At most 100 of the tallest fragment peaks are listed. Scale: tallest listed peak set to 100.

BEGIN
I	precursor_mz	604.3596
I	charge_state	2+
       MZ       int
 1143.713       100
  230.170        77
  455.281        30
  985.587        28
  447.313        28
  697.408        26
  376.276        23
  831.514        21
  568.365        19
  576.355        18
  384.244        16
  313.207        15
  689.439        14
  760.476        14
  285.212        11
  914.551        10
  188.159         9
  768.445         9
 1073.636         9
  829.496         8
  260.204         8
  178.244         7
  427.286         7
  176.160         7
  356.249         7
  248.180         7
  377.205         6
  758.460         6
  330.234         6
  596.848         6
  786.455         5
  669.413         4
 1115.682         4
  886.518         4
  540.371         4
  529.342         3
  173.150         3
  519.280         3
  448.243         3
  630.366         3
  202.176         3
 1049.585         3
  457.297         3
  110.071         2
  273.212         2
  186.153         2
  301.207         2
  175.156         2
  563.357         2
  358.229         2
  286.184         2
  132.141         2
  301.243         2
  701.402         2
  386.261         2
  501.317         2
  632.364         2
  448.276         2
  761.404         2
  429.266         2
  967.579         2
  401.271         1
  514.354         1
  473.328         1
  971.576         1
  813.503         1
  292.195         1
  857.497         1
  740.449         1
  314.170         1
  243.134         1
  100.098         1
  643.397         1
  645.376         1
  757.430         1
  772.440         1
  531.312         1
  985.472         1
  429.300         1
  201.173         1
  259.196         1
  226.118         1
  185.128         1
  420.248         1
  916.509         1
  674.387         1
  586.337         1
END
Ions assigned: 376.276: y(1) +K(tmt) | 447.313: y(2) +A | 576.355: y(3) +E | 689.439: y(4) +L | 760.476: y(5) +A | 831.514: y(6) +A | 377.205: b(1) +(tmt)-M(ox) | 448.243: b(2) +A | 519.280: b(3) +A | 632.364: b(4) +L | 761.404: b(5) +E | 429.300: y(2)-H2O | 813.503: y(6)-H2O | 384.244: b(2)-CH4SO | 455.281: b(3)-CH4SO | 568.365: b(4)-CH4SO | 697.408: b(5)-CH4SO | 768.445: b(6)-CH4SO | 420.248: a(2) | 314.170: internal-ALE | 230.170: intact tag
Peptide: (tmt)-M(ox)AALEAK(tmt), probability 99%
Mods: a TMT 6/10/11-plex tag on the N-terminus, oxidation on M1 and a TMT 6/10/11-plex tag on K7
Formula: C47[13C]8H96N10[15N]2O15S
Mass error: -0.1 ppm
Share of listed intensity explained: 48%
Bonds covered: 6 of 6
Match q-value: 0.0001
From protein: Lupus La protein (SSB, P05455)
Residues: 10-16
Organism: Homo sapiens
Order not shown by the fragments: none

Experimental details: Sampled organism(s): Homo sapiens. The sample: material: secretome (cell culture supernatant). Enzymatic digestion was performed using trypsin. Mass spectrometer: Q Exactive.